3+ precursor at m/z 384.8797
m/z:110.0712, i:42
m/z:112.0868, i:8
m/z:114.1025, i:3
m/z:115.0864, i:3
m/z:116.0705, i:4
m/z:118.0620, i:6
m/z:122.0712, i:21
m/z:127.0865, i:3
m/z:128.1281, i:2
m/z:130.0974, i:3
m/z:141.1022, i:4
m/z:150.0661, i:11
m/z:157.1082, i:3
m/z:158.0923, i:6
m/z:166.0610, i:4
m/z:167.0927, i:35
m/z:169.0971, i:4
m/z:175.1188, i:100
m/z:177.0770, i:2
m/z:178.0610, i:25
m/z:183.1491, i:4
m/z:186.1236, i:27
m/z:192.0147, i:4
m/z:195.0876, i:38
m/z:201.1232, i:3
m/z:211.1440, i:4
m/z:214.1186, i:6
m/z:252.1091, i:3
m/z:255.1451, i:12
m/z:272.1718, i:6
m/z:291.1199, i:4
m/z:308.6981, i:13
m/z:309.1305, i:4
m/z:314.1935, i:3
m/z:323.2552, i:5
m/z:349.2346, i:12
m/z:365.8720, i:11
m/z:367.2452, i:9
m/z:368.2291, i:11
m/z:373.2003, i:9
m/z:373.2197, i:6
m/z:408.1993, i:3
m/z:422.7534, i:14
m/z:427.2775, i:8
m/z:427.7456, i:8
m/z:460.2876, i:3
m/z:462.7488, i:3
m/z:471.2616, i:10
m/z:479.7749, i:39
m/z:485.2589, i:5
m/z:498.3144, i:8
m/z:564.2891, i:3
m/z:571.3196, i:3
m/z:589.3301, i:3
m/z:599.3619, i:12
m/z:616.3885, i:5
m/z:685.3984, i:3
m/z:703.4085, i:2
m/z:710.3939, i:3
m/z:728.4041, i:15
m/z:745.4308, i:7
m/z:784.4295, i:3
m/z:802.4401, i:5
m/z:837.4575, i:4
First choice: GHNVETALRR 99%
Theoretical neutral mass: 1151.6160 Da
Precursor error: +1.1 ppm
Backbone bonds with an ion: 6 of 9
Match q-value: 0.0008
Protein match: Heat shock 70 kDa protein 12B (Hspa12b, Q9CZJ2)
Protein positions: 423-432
Taxon: Mus musculus
Observed mass: 1151.617 Da
Residues whose order the peaks leave open: T6-R9
Fragment ions:
immonium H: 110.0712
immonium R-NH3: 112.0868
y1-H2O+: 157.1082
y1-NH3+: 158.0923
a2+: 167.0927
y1+: 175.1188
b2-H2O+: 177.0770
int(NV-CO): 186.1236
b2+: 195.0876
int(NV): 214.1186
int(HN): 252.1091
b3-H2O+: 291.1199
y5++: 308.6981
b3+: 309.1305
y2-NH3+: 314.1935
y9+++: 365.8720
y6++: 373.2197
b4+: 408.1993
y7++: 422.7534
y3-NH3+: 427.2775
y8-NH3++: 471.2616
y8++: 479.7749
y4-NH3+: 498.3144
y5-NH3+: 599.3619
y5+: 616.3885
y6-NH3+: 728.4041
y6+: 745.4308

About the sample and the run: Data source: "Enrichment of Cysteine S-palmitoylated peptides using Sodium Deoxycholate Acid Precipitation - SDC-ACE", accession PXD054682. The study covers Acyrthosiphon pisum and Mus musculus. Carbonate membrane enrichment, NEM blocking of free cysteines, Lys-C/trypsin digestion, TMTpro labelling, SDC acid precipitation, DTT de-palmitoylation and iodoacetamide alkylation, high-pH RP fractionation into 20 fractions; nanoLC C18, Orbitrap Exploris 480, HCD. Sample conditions: material: tissue membrane protein fraction (pooled TMT mix of six tissues); tmt channels: kidney, heart, brain, liver, brown adipose tissue, white adipose tissue (2 replicates each), tissue mixture; extract: SDC-ACE enriched de-palmitoylated peptides; method: TMTpro labelling, high pH RP fractionation, Orbitrap Exploris 480, HCD; fraction: high pH fraction 02. Proteins were subjected to digestion with trypsin. Fragmentation was done with HCD.